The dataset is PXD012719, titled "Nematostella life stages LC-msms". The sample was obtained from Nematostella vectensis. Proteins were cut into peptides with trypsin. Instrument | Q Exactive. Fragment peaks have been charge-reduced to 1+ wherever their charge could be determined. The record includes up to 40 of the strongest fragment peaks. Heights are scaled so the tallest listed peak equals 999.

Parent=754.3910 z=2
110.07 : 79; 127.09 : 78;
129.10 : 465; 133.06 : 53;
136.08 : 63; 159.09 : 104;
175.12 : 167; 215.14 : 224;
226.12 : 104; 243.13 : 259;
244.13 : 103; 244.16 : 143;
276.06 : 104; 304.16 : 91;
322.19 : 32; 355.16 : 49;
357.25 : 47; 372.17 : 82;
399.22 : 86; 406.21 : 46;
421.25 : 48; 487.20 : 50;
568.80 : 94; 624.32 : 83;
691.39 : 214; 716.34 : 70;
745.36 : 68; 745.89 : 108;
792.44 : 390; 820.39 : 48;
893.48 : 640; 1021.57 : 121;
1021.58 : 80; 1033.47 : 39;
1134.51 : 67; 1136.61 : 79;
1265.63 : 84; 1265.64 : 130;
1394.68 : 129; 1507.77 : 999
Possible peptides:
1. LEEDKTTGNVVFR [99%]
Modifications: none
Source protein: Hypoxia up-regulated protein 1 (NEMVEDRAFT_v1g172038, A7SM46)
Location: 119-131
Taxon: Nematostella vectensis
Measured neutral mass: 1506.767 Da
Order taken from the database: G8-V10
Ions assigned:
y1	175.12
a2	215.14
b2	243.13
int(DK)	244.13
y2	322.19
b3	372.17
y3	421.25
b4	487.20
y10++	568.80
y11-H2O++	624.32
y6	691.39
b6	716.34
y7	792.44
y8	893.48
y9	1021.58
y10	1136.61
y11	1265.64
y12	1394.68
p	1507.77